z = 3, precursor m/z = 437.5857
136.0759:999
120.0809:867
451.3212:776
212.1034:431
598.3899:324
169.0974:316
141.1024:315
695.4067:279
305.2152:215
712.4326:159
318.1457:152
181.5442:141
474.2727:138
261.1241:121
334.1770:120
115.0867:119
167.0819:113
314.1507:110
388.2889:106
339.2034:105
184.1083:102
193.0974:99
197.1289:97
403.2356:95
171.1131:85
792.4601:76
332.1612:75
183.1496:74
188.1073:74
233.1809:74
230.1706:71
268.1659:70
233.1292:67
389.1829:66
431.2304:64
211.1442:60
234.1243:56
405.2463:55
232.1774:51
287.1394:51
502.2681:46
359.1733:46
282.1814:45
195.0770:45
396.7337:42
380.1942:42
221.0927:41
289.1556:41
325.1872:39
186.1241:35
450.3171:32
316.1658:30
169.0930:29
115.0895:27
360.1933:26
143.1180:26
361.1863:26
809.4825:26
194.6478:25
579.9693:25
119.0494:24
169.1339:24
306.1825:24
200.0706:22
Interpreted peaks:
y1	451.3212
y2	598.3899
y3	712.4326
y4	809.4825
y4^2	405.2463
b2	171.1131
b3	334.1770
b4	431.2304
b5	502.2681
y3-NH3	695.4067
y4-NH3	792.4601
y4-NH3^2	396.7337
b3-H2O	316.1658
a2	143.1180
a3	306.1825
a4	403.2356
a5	474.2727
int. PA-CO	141.1024
int. PA	169.0974
int. PN-CO	184.1083
int. GY-CO	193.0974
int. PN	212.1034
int. GY	221.0927
int. YP-CO	233.1292
int. YP	261.1241
int. GYP	318.1457
int. YPA	332.1612
int. PNF	359.1733
int. PAPN	380.1942
int. GYPA	389.1829
F immonium	120.0809
Y immonium	136.0759
tag ion	305.2152
Call: IGYPAPNFK[TMTpro] (almost certain)
Modified residues: a TMTpro tag on K9; Mass error: -0.2 ppm; Matched intensity: 77%; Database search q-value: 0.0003; Source protein: Peroxiredoxin-1 (Prdx1, P35700); Measured neutral mass: 1309.735 Da

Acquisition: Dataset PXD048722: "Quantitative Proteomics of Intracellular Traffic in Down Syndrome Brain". This sample is of Mus musculus origin. Experimental condition: strain: Ts65Dn x B6C3F1 offspring; material: cerebral cortex synaptic fraction; extract: Triton-insoluble synaptic fraction. Proteins were cut into peptides with trypsin. Spectrometer: Orbitrap Fusion.